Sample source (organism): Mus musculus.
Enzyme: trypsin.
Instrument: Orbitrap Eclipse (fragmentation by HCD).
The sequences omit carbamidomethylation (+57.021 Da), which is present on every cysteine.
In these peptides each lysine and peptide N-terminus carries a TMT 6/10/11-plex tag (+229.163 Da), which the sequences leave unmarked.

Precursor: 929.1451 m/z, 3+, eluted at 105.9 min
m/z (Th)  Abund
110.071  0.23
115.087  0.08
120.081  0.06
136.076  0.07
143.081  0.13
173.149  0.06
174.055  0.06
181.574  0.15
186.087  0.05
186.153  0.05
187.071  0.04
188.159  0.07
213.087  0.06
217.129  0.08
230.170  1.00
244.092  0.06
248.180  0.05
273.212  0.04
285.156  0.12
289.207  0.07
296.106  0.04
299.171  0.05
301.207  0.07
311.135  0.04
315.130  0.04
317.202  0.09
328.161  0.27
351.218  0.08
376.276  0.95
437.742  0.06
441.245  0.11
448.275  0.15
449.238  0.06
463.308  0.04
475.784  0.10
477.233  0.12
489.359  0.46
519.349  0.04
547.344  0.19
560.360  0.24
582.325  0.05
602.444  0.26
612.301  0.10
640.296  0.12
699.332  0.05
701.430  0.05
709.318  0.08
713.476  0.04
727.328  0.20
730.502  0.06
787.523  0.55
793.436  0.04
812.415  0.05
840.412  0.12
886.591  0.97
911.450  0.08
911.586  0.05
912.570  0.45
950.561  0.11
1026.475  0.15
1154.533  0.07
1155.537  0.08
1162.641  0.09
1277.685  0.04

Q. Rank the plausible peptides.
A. {"SCYSLADQLELNPDFSRPSK": "high"}

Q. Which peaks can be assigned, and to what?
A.
376.276: y1
463.308: y2
560.360: y3
950.561: y6
475.784: y6^2
1162.641: y8
317.202: b1
477.233: b2
640.296: b3
727.328: b4
840.412: b5
911.450: b6
1026.475: b7
1154.533: b8
709.318: b4-H2O
289.207: a1
449.238: a2
612.301: a3
699.332: a4
812.415: a5
315.130: int. ADQ
120.081: imm(F)
136.076: imm(Y)
230.170: cleaved tag
1155.537: b8 M+1

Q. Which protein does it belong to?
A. Glycogen debranching enzyme (Agl, F8VPN4), residues 171 to 190.

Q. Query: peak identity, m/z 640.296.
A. The peak at m/z 640.296 is assigned to b3, which represents the first 3 residues (SCY), charge 1+.

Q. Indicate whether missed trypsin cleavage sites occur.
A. The peptide contains none.